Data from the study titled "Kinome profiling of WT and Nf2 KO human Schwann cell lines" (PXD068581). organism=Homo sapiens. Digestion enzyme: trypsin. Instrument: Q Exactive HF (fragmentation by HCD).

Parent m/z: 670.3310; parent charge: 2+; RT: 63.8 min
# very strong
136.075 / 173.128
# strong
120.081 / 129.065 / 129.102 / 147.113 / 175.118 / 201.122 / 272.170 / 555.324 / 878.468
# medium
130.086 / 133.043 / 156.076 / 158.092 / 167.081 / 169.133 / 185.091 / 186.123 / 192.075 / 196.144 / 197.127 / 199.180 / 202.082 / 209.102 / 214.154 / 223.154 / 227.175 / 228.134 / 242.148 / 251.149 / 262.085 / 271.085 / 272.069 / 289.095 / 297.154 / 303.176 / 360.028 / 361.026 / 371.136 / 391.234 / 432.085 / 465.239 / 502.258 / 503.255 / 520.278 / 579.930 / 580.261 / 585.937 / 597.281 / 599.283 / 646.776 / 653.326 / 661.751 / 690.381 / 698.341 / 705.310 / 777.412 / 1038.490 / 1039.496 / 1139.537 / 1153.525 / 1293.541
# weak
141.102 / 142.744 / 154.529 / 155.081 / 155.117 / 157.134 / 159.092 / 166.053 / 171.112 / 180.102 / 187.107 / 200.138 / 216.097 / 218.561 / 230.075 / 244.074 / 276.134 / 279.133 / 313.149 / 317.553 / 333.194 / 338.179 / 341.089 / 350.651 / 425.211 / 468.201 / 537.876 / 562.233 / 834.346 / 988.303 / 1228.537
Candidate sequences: {"SLTC[+57.0215]TSAVEIMK": "99%"}
PTMs: carbamidomethylation on C4; Formula: C55H98N14O20S2; Monoisotopic mass: 1338.6523 Da; Mass error: -3.6 ppm; Share of listed intensity explained: 27%; Species: Homo sapiens; Residues the ladder does not order: S1-L2, A7-V8, I10-M11
Fragment assignments:
| m/z | ion |
|---|---|
| 147.113 | y1 |
| 391.234 | y3 |
| 520.278 | y4 |
| 690.381 | y6 |
| 777.412 | y7 |
| 878.468 | y8 |
| 1038.490 | y9 |
| 1139.537 | y10 |
| 201.122 | b2 |
| 129.102 | y1-H2O |
| 130.086 | y1-NH3 |
| 503.255 | y4-NH3 |
| 173.128 | a2 |
| 133.043 | imm C(cam) |